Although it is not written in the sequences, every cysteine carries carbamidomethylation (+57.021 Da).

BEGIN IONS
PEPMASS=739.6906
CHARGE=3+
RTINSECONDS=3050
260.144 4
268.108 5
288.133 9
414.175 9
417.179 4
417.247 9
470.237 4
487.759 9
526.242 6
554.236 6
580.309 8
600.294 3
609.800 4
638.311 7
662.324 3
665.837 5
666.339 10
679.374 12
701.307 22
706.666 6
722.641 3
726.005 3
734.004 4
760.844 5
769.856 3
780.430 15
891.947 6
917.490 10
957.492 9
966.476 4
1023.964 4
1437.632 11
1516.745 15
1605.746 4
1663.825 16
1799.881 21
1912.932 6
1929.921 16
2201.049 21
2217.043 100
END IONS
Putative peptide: TWEHFWLNEGHTVYIER
Confidence in the match: moderate, 75%
Could also be: TWEHFWLNEGHTVYLER (very low, 20%)
Assigned peaks, assuming the first: 260.14 (a2+); 288.13 (b2+); 414.18 (internal EHF); 417.18 (b3+); 417.25 (y3+); 487.76 (y8++); 526.24 (a4+); 554.24 (b4+); 580.31 (y4+); 600.29 (y10-H2O++); 665.84 (y11++); 679.37 (y5+); 701.31 (b5+); 734.00 (precursor-NH3+++); 760.84 (b12-H2O++); 769.86 (b12++); 780.43 (y6+); 891.95 (y14-H2O++); 917.49 (y7+); 957.49 (y8-NH3+); 1437.63 (b11+); 1516.75 (y12+); 1663.83 (y13+); 1912.93 (y15-NH3+); 1929.92 (y15+); 2217.04 (precursor+)

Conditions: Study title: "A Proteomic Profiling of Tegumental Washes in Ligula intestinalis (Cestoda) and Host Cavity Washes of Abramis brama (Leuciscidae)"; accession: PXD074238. Sample details: extract: PBS wash with protease inhibitors. Peptides were produced with trypsin as the protease. Mass spectrometer: timsTOF Pro.